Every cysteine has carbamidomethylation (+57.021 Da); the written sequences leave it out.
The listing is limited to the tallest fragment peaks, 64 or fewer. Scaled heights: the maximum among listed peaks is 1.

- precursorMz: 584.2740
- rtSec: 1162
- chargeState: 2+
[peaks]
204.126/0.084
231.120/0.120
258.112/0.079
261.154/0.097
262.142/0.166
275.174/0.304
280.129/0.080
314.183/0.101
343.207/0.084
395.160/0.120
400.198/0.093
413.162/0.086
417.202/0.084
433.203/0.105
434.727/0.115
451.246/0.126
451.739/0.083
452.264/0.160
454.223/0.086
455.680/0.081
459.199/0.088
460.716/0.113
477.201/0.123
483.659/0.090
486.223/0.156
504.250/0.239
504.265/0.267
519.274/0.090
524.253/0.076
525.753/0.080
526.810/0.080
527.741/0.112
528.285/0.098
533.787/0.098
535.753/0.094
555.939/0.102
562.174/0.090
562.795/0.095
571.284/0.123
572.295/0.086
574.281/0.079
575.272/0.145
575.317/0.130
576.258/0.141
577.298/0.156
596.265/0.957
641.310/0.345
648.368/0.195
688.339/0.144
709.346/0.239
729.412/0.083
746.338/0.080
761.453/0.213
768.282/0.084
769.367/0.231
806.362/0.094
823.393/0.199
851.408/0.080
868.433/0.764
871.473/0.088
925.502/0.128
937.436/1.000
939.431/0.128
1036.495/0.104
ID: MVNNIYEER
Estimated probability: 99%
Modified residues: none
Explained intensity: 31%
Bond coverage: 6 of 8
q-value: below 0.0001
Order not shown by the fragments: E7-R9
Matched peaks:
433.203,y3 +EER
596.265,y4 +Y
709.346,y5 +I
823.393,y6 +N
937.436,y7 +N
1036.495,y8 +V
231.120,b2 +MV
459.199,b4 +NN
572.295,b5 +I
806.362,y6-NH3
460.716,y7-NH3^2+
575.272,prec-H2O^2+

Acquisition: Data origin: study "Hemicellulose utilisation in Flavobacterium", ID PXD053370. The sample under study is from Flavobacterium sp. F52. Enzymatic digestion was performed using trypsin. The data come from Orbitrap Fusion.